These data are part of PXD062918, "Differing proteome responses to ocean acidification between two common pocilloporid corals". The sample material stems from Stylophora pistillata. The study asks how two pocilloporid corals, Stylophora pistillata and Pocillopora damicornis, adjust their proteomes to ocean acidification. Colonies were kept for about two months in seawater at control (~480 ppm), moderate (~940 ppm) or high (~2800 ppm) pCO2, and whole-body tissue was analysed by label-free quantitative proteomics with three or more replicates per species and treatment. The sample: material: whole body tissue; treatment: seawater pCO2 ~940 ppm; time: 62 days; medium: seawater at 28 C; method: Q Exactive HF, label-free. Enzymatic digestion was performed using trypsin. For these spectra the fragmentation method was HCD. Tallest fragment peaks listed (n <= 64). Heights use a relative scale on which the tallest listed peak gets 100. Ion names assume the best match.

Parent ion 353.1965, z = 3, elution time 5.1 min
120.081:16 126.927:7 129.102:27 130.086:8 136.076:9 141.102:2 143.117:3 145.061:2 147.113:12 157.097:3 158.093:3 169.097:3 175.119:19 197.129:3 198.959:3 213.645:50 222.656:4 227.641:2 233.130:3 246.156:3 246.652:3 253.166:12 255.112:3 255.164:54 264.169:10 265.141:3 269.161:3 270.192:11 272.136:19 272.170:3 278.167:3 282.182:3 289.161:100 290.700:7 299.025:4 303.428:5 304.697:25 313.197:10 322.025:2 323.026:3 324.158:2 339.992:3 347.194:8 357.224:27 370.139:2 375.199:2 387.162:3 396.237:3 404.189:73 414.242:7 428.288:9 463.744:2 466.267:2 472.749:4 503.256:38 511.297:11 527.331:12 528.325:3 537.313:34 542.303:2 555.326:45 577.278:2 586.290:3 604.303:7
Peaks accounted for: {"y1-NH3": 158.093, "y1": 175.119, "b4(2+)": 227.641, "b2-NH3": 253.166, "b5-H2O(2+)": 269.161, "b2": 270.192, "y2-NH3": 272.136, "b5(2+)": 278.167, "y2": 289.161, "prec-H2O(3+)": 347.194, "b3": 357.224, "y3-NH3": 387.162, "y3": 404.189, "y8-H2O(2+)": 463.744, "y8(2+)": 472.749, "y4": 503.256, "a5": 527.331, "b5-H2O": 537.313, "b5": 555.326, "y5-H2O": 586.290, "y5": 604.303}
Leading candidate: IRSPTVDNR (99%)
Modified residues: none; Elemental formula: C43H76N16O15; Organism: Stylophora pistillata; Order not fixed by the main ion series: none